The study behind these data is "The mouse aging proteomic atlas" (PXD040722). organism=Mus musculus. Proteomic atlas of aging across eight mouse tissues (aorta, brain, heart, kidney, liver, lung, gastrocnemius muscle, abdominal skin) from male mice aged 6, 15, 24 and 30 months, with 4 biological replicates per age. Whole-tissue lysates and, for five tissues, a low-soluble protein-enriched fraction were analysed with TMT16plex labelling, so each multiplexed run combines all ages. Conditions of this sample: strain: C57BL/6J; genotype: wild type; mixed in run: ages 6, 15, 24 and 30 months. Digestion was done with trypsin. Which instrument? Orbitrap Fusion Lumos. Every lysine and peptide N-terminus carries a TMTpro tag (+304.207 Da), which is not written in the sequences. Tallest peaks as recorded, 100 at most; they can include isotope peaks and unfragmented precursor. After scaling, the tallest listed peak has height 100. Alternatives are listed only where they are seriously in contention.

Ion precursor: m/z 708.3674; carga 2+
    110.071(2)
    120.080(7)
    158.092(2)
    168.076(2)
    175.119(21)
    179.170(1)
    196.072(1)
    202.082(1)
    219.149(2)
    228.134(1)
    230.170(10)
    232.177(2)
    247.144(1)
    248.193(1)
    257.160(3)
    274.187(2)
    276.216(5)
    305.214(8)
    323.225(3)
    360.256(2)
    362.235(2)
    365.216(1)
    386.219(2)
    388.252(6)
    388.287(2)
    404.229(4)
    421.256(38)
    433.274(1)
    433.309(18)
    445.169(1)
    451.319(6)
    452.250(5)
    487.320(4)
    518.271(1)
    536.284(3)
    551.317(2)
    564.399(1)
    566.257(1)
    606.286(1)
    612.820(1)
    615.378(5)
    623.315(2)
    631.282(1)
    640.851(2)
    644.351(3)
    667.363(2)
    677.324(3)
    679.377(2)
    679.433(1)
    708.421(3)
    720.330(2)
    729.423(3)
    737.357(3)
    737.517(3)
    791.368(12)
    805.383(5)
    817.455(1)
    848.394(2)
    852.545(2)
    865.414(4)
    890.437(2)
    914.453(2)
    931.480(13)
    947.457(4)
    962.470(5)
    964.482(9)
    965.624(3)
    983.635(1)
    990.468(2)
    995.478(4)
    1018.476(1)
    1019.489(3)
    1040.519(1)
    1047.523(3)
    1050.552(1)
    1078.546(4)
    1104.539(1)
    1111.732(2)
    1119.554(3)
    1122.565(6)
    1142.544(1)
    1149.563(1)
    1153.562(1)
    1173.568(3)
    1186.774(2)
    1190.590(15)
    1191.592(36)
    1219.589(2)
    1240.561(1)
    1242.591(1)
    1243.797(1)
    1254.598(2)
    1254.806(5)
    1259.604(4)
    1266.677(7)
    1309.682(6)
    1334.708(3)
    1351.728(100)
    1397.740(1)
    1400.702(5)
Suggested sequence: M(ox)VQNSDFVR, 99%
Formula: C54[13C]7H99N15[15N]2O19S
Share of listed intensity explained: 32%
Bonds covered: 8 of 8
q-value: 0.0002
From protein: Peptidyl-prolyl cis-trans isomerase FKBP10 (Fkbp10, Q61576)
Residues: 169-177
Protein's organism: Mus musculus
Fragment annotation:
y1+	175.119
y2+	274.187
y3+	421.256
y4+	536.284
y5+	623.315
y6+	737.357
y7+	865.414
y8+	964.482
b1+	452.250
b2+	551.317
b3+	679.377
b6+	995.478
b7+	1142.544
y1-NH3+	158.092
y2-NH3+	257.160
y3-NH3+	404.229
y4-H2O+	518.271
y5-NH3+	606.286
y6-NH3+	720.330
y7-NH3+	848.394
y8-NH3+	947.457
b2-CH4SO+	487.320
b3-CH4SO+	615.378
b4-CH4SO+	729.423
b6-CH4SO+	931.480
b7-CH4SO+	1078.546
internal QNSD	445.169
F immonium	120.080
cleaved tag	305.214